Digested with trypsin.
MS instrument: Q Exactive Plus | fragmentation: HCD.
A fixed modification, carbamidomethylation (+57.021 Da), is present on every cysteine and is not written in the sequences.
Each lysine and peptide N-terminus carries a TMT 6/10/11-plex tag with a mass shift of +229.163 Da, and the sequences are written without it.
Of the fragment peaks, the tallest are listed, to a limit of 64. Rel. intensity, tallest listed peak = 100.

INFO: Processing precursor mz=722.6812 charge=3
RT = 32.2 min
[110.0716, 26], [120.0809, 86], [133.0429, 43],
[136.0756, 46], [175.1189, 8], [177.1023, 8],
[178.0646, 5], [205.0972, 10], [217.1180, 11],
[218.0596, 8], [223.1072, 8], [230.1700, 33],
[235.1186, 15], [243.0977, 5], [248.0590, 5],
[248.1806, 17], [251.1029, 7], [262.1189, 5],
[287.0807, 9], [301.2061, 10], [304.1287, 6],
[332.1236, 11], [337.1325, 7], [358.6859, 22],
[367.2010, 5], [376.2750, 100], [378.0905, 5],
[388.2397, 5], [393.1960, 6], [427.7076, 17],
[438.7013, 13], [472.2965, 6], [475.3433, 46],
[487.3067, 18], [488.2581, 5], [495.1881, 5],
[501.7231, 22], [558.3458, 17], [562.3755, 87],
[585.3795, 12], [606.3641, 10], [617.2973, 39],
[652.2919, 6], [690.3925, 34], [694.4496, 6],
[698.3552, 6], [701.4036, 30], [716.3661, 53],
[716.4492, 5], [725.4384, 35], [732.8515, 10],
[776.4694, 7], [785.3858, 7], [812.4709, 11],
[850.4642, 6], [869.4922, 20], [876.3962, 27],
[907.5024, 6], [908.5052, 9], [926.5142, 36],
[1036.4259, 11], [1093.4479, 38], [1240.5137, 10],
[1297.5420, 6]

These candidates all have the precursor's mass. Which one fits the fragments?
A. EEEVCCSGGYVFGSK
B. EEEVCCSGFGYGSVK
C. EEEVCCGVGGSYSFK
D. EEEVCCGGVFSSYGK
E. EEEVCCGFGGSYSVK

It's E: EEEVCCGFGGSYSVK.

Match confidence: 0.99
Assignments: 376.28: y1; 475.34: y2; 562.38: y3; 725.44: y4; 812.47: y5; 869.49: y6; 926.51: y7; 488.26: b2; 617.30: b3; 716.37: b4; 876.40: b5; 1036.43: b6; 1093.45: b7; 1240.51: b8; 1297.54: b9; 908.51: y7-H2O; 698.36: b4-H2O; 177.10: internal GF-CO; 205.10: internal GF; 218.06: internal CG; 223.11: internal SY-CO; 251.10: internal SY; 262.12: internal GFG; 378.09: internal CCG; 120.08: Imm-F; 133.04: Imm-C(cam); 136.08: Imm-Y; 230.17: whole tag